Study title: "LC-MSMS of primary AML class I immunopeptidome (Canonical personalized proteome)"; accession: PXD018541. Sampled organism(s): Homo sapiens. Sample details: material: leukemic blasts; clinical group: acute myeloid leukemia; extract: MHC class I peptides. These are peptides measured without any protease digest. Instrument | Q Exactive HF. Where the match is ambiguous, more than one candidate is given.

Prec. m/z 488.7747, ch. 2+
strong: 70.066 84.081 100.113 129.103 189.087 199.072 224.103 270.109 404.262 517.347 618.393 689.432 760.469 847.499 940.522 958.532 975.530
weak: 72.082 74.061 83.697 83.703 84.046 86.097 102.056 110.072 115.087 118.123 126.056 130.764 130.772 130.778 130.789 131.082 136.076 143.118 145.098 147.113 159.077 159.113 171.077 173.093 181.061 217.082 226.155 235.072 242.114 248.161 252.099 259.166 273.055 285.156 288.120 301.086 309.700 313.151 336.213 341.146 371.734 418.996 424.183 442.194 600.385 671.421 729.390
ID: ESAATIRTK, very strong, 99%
PTMs: none | Chemical formula: C40H73N13O15 | Precursor error: -0.1 ppm | Matched intensity: 61% | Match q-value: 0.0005 | From protein: E3 ubiquitin-protein ligase HERC2 (HERC2, O95714) | Measured neutral mass: 975.535 Da
Ions assigned: 74.06 (immonium T), 84.05 (immonium E-H2O), 84.08 (immonium K-NH3), 86.10 (immonium L/I), 102.06 (a1), 129.10 (y1-H2O), 131.08 (int(SA-CO)), 145.10 (int(AT-CO)), 147.11 (y1), 159.08 (int(SA)), 173.09 (int(AT)), 189.09 (a2), 199.07 (b2-H2O), 217.08 (b2), 248.16 (y2), 270.11 (b3-H2O), 288.12 (b3), 309.70 (y5(2+)), 336.21 (y6-H2O(2+)), 341.15 (b4-H2O), 371.73 (y7-H2O(2+)), 404.26 (y3), 442.19 (b5-H2O), 517.35 (y4), 600.39 (y5-H2O), 618.39 (y5), 671.42 (y6-H2O), 689.43 (y6), 729.39 (b7), 760.47 (y7), 847.50 (y8)